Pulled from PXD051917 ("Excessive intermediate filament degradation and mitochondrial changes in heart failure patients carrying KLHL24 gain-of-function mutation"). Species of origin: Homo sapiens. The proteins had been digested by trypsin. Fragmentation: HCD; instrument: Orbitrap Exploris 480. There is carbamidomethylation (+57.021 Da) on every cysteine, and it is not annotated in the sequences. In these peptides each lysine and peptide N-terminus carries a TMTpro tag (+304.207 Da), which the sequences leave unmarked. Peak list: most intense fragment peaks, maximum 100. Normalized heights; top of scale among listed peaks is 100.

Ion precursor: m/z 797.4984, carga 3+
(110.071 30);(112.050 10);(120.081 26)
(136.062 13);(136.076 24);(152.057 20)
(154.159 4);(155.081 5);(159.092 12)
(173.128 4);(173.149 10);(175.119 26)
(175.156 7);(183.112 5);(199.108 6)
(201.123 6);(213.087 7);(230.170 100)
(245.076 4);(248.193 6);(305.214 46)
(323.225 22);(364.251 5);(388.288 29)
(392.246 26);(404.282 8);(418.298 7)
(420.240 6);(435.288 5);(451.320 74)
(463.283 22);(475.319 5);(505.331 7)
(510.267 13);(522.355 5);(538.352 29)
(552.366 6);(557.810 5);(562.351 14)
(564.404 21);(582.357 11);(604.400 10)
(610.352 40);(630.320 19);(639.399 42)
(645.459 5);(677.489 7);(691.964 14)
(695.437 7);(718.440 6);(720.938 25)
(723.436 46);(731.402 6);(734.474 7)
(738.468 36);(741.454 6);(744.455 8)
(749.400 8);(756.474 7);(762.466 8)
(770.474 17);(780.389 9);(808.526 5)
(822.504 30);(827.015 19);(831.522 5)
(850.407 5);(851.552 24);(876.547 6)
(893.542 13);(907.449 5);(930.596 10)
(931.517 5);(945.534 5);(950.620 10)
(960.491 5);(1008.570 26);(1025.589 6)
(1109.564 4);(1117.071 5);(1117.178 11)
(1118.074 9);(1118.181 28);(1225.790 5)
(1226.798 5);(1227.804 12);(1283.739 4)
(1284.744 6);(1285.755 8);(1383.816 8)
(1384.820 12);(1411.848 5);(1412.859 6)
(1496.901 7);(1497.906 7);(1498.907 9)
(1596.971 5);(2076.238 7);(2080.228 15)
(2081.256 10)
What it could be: {"SAFLVADKVIVTSK": 0.99}
Precursor mass error: -1.4 ppm
Bonds covered: 13 of 13
Source protein: Endoplasmin (HSP90B1, P14625)
Position in protein: 201-214
Precursor neutral mass: 2389.473 Da
Ions assigned:
ion	m/z
y1	451.320
b4	723.436
cleaved tag	305.214
y3	639.399
b3	610.352
y4	738.468
b5	822.504
y2	538.352
b1	392.246
b7	1008.570
imm. F	120.081
b8²⁺	720.938
y5	851.552
b2	463.283
b10²⁺	827.015
b9²⁺	770.474
y7²⁺	691.964
b6	893.542
a3	582.357
y6	950.620
a4	695.437
b11²⁺	876.547
internal VADK	718.440
a1	364.251
a2	435.288
internal KVI	645.459